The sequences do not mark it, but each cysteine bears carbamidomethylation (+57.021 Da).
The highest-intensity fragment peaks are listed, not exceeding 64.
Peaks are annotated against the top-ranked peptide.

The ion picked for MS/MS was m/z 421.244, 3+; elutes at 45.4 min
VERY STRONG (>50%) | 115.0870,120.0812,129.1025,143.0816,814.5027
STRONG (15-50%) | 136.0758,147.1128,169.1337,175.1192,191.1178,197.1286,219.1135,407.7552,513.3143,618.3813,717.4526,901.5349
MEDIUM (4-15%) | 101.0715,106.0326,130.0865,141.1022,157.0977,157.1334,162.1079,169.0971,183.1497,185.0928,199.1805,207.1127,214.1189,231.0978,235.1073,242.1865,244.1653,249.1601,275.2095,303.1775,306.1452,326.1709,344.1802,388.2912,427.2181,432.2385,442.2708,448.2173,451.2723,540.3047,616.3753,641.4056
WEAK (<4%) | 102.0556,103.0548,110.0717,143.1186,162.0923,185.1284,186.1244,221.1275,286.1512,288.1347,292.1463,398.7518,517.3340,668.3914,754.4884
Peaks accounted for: Imm-E (102.0556), a1 (115.0870), Imm-F (120.0812), y1-H2O (129.1025), y1-NH3 (130.0865), b1 (143.0816), y1 (147.1128), int(SP-CO) (157.0977), int(PV-CO) (169.1337), int(SP) (185.0928), a2 (186.1244), int(AF-CO) (191.1178), int(PV) (197.1286), int(FS-CO) (207.1127), b2 (214.1189), int(AF) (219.1135), int(TE) (231.0978), int(FS) (235.1073), int(LK) (242.1865), y2 (275.2095), int(AFS-H2O) (288.1347), int(AFS) (306.1452), int(TEL-H2O) (326.1709), int(TEL) (344.1802), y3 (388.2912), y7-H2O++ (398.7518), y7++ (407.7552), int(PVTE) (427.2181), y8-H2O++ (442.2708), b4 (448.2173), y8++ (451.2723), y4 (517.3340), int(PVTEL) (540.3047), y5 (618.3813), y6 (717.4526), y7 (814.5027), y8 (901.5349)
Ranking: {"(+43.01)-VAFSPVTELKK": 0.99}
Mods: carbamylation on the N-terminus; Molecular formula: C58H96N14O17; Protein: ATP-dependent 6-phosphofructokinase, liver type (PFKL, P17858)

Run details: The sample derives from Homo sapiens. Experimental condition: material: peripheral blood mononuclear cells; treatment: inflammatory stimulation plus dexamethasone; extract: cytoplasmic proteins. Fragmentation mode: HCD.